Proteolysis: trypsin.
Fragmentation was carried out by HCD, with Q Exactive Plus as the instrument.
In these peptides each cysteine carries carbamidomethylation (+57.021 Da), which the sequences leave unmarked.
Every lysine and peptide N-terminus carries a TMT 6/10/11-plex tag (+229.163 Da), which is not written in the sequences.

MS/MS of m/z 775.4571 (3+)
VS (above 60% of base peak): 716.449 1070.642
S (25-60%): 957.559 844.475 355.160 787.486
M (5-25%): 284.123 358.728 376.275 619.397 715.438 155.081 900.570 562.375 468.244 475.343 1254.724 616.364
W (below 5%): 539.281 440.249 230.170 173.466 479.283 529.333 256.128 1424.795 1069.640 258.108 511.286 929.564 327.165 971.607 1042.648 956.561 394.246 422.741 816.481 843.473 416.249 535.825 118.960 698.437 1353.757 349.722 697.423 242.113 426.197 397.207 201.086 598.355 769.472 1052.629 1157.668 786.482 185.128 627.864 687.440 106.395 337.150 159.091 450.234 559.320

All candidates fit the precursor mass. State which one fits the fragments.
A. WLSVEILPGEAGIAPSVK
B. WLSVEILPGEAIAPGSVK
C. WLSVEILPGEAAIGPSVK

B, sequence WLSVEILPGEAIAPGSVK. Per candidate, the matched b and y ions number 17 for A, 22 for B and 19 for C.

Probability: 99%
What each peak is:
m/z 155.081: int PG
m/z 159.091: W immonium
m/z 185.128: int AI
m/z 201.086: int EA
m/z 230.170: cleaved tag
m/z 242.113: int PGS
m/z 258.108: int GEA
m/z 284.123: int PGE
m/z 349.722: y5-H2O++
m/z 355.160: int PGEA
m/z 358.728: y5++
m/z 376.275: y1
m/z 394.246: y6++
m/z 397.207: int LPGE
m/z 416.249: b1
m/z 468.244: int PGEAI
m/z 475.343: y2
m/z 529.333: b2
m/z 539.281: int PGEAIA
m/z 562.375: y3
m/z 598.355: b3-H2O
m/z 616.364: b3
m/z 619.397: y4
m/z 627.864: y11++
m/z 687.440: a4
m/z 697.423: b4-H2O
m/z 698.437: y5-H2O
m/z 715.438: b4
m/z 716.449: y5
m/z 769.472: y6-H2O
m/z 787.486: y6
m/z 816.481: a5
m/z 844.475: b5
m/z 900.570: y7
m/z 929.564: a6
m/z 957.559: b6
m/z 971.607: y8
m/z 1042.648: a7
m/z 1052.629: b7-H2O
m/z 1070.642: b7
m/z 1157.668: y10
m/z 1254.724: y11
m/z 1353.757: b10
m/z 1424.795: b11